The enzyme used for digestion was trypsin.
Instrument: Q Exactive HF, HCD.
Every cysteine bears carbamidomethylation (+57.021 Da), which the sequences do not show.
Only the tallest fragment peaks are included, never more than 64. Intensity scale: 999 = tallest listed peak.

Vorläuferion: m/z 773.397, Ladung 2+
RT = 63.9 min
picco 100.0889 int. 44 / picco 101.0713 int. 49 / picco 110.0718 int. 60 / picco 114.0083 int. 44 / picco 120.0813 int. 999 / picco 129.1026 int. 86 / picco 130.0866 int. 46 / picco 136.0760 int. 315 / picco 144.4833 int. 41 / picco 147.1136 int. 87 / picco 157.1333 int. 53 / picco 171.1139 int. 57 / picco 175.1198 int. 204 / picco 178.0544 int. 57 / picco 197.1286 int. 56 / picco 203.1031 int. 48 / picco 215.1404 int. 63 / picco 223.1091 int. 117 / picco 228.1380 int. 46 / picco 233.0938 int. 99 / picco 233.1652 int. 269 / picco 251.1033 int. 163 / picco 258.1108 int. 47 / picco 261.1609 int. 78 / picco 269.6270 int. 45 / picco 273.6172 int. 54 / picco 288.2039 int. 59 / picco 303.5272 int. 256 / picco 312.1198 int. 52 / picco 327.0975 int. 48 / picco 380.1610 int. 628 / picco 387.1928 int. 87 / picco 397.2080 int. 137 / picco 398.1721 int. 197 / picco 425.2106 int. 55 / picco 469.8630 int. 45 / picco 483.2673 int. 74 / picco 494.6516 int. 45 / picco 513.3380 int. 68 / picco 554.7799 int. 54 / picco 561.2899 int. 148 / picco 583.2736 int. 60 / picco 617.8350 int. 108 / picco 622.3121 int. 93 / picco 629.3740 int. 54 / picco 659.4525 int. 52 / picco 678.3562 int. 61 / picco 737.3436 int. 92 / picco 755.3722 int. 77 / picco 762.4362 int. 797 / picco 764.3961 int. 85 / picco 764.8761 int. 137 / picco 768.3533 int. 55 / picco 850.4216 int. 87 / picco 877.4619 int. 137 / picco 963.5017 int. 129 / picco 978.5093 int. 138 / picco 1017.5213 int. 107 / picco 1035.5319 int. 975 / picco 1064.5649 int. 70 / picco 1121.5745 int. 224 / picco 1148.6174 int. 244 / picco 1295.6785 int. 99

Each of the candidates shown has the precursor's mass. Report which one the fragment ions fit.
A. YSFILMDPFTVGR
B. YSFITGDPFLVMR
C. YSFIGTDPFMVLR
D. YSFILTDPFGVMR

Option C. Per candidate, the matched b and y ions number 7 for A, 8 for B, 10 for C and 6 for D.

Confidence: high
Explained peaks:
175.1198	y1
288.2039	y2
762.4362	y6
877.4619	y7
978.5093	y8
1035.5319	y9
1148.6174	y10
1295.6785	y11
251.1033	b2
398.1721	b3
1017.5213	y9-H2O
233.0938	b2-H2O
380.1610	b3-H2O
223.1091	a2
764.3961	parent-H2O(2+)
764.8761	parent-NH3(2+)
171.1139	int. IG
233.1652	int. FI-CO
261.1609	int. FI
120.0813	immonium F
136.0760	immonium Y